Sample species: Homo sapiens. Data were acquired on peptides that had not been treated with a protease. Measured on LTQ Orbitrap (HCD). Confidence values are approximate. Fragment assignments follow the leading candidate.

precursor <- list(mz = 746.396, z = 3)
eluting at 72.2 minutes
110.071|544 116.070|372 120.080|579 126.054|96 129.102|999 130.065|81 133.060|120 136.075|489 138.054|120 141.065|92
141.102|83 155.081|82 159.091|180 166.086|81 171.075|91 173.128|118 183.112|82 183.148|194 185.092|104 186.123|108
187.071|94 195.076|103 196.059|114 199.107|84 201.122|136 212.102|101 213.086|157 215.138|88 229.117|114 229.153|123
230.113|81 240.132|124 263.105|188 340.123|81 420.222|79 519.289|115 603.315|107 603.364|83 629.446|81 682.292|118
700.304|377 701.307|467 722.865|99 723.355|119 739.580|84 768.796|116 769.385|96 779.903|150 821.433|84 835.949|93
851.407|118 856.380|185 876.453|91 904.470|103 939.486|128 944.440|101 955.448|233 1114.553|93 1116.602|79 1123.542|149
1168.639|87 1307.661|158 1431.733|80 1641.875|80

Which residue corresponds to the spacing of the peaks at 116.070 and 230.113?
That is a gap of 114.043, so it matches asparagine (N) (residue mass 114.043).

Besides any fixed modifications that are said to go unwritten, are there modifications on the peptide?
The answer is no.

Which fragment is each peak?
110.071 imm(H), 116.070 y1, 136.075 imm(Y), 187.071 b2, 212.102 y2-H2O, 213.086 y2-NH3, 230.113 y2, 420.222 YAGK internal, 722.865 b14^2, 835.949 b16^2, 856.380 b8, 904.470 b17^2, 939.486 b18-NH3^2, 955.448 b9, 1123.542 b11, 1168.639 y11-NH3, 1307.661 b13

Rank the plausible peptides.
GESYAGKYVPAIAHLIHSLNP
Confidence: 99%
Close rivals: -

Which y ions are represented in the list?
y1 and y2.

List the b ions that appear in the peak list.
b2, b8, b9, b11, b13, b14, b16 and b17.

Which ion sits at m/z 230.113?
The m/z 230.113 peak is y2, meaning the last 2 residues (NP), charge 1+.